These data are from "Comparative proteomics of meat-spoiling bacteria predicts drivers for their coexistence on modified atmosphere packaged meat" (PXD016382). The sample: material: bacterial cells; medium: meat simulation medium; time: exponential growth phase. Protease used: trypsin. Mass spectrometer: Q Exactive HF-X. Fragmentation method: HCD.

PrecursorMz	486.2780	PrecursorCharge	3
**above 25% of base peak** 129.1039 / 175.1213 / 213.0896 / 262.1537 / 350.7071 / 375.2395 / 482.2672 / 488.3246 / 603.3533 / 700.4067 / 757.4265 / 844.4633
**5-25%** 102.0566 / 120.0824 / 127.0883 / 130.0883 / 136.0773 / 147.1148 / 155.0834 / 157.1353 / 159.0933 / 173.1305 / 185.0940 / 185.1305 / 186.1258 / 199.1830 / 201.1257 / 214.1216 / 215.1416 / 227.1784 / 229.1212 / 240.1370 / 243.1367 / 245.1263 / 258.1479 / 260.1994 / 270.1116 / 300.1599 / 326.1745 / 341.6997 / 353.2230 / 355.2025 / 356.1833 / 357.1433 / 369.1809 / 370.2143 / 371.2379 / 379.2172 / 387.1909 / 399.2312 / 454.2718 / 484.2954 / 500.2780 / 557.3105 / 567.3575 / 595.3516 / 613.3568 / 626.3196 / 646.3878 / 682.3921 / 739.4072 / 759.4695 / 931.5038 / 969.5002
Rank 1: EKEILSGPDILSR
Confidence: 0.99
Lower-ranked matches: none in contention
Mods: none
Explained intensity: 77%
Backbone bonds with an ion: 11 of 12
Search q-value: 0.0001
Order not fixed by the main ion series: E1-K2
Fragment annotation: 102.0566 a1, 127.0883 internal GP-CO, 155.0834 internal GP, 173.1305 internal LS-CO, 175.1213 y1, 185.0940 b3-H2O²⁺, 199.1830 internal IL-CO, 201.1257 internal LS, 213.0896 internal PD, 215.1416 internal EI-CO, 227.1784 internal IL, 229.1212 internal DI, 240.1370 b2-H2O, 243.1367 internal EI, 245.1263 y2-NH3, 258.1479 b2, 262.1537 y2, 270.1116 internal GPD, 326.1745 internal PDI, 341.6997 y6-H2O²⁺, 350.7071 y6²⁺, 355.2025 internal LSGP, 357.1433 internal SGPD, 369.1809 b3-H2O, 370.2143 y7-H2O²⁺, 375.2395 y3, 379.2172 y7²⁺, 387.1909 b3, 482.2672 b4-H2O, 488.3246 y4, 500.2780 b4, 595.3516 b5-H2O, 603.3533 y5, 613.3568 b5, 682.3921 y6-H2O, 700.4067 y6, 739.4072 b7-H2O, 757.4265 y7, 844.4633 y8, 969.5002 b9